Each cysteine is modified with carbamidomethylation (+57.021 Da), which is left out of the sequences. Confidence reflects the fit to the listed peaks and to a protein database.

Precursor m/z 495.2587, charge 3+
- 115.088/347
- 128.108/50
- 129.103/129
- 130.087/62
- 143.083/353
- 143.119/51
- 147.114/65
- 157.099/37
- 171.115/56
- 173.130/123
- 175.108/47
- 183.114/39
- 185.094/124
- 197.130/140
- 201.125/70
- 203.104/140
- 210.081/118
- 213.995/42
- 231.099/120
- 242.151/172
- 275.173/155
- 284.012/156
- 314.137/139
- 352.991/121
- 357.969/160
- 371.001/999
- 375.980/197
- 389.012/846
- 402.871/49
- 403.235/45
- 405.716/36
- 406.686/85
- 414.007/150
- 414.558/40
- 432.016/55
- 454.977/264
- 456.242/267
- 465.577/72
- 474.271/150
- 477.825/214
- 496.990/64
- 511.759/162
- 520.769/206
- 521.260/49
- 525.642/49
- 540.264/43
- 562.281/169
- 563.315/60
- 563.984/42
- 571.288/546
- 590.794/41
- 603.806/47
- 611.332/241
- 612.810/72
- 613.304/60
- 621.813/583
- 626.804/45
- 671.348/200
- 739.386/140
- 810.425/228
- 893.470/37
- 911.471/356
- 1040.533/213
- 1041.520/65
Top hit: AAVTTETAQHAQGAK (99%)
Precursor error: +7.8 ppm
Source protein: Ferrochelatase, mitochondrial (FECH, P22830)
Residues: 43-57
Organism: Homo sapiens
Stretches of unproven order: G13-A14
Peaks accounted for: 147.114 -> y1+, 275.173 -> y3+, 403.235 -> y4+, 474.271 -> y5+, 611.332 -> y6+, 739.386 -> y7+, 810.425 -> y8+, 405.716 -> y8++, 911.471 -> y9+, 456.242 -> y9++, 1040.533 -> y10+, 520.769 -> y10++, 571.288 -> y11++, 621.813 -> y12++, 671.348 -> y13++, 143.083 -> b2+, 242.151 -> b3+, 129.103 -> y1-H2O+, 130.087 -> y1-NH3+, 201.125 -> y2-NH3+, 893.470 -> y9-H2O+, 511.759 -> y10-H2O++, 562.281 -> y11-H2O++, 612.810 -> y12-H2O++, 613.304 -> y12-NH3++, 115.088 -> a2+, 143.119 -> internal-AV-CO, 171.115 -> internal-AV, 175.108 -> internal-TT-CO, 185.094 -> internal-TT-H2O, 203.104 -> internal-TT, 231.099 -> internal-TE

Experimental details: Species sampled: Homo sapiens. Precursors were fragmented using HCD.